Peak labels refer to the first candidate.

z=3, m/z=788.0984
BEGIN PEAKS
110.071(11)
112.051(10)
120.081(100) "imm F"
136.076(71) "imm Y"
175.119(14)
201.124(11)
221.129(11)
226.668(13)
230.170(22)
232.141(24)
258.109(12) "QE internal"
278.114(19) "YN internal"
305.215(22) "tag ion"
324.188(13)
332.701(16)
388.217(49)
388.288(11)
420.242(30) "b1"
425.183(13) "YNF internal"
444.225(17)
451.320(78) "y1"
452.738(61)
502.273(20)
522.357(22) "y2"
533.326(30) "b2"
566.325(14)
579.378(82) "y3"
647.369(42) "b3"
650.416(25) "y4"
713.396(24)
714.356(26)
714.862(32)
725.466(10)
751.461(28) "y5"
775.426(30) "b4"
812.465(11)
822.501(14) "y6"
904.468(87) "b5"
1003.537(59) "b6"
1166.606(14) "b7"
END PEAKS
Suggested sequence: (+304.21)-DINQEVYNFLATAGAK(+304.21) (0.99)
PTMs: a TMTpro tag on the N-terminus and a TMTpro tag on K16
Calculated mass: 2361.2826 Da
Cleavages seen: 13 of 15
Taxon: Homo sapiens

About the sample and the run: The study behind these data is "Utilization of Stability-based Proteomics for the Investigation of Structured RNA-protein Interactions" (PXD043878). The sample originates from Homo sapiens. Peptides were produced with trypsin as the protease. The measurements used Orbitrap Exploris 480 as the mass spectrometer and HCD for fragmentation.